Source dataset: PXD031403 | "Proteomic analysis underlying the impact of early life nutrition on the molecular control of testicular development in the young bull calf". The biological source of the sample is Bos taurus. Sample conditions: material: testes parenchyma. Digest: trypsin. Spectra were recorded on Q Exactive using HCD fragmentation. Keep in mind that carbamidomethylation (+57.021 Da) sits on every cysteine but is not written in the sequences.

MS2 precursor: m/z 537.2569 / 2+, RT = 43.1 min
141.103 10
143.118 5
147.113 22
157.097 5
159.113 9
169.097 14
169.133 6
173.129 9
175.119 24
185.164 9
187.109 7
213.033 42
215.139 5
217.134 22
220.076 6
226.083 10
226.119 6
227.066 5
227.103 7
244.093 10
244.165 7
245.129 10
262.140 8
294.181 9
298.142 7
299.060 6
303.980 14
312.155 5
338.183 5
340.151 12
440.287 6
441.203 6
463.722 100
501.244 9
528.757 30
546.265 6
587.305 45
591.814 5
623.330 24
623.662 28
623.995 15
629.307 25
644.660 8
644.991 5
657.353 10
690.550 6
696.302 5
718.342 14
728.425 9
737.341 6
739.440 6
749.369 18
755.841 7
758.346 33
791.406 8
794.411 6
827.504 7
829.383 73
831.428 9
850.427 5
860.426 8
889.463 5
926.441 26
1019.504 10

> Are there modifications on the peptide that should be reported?
Negative.

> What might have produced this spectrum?
FPAEQYYR
Match probability: 0.99

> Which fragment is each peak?
175.119 -> y1, 217.134 -> a2, 245.129 -> b2, 298.142 -> internal-PAE, 338.183 -> y2, 463.722 -> y7(2+), 501.244 -> y3, 629.307 -> y4, 758.346 -> y5, 829.383 -> y6, 926.441 -> y7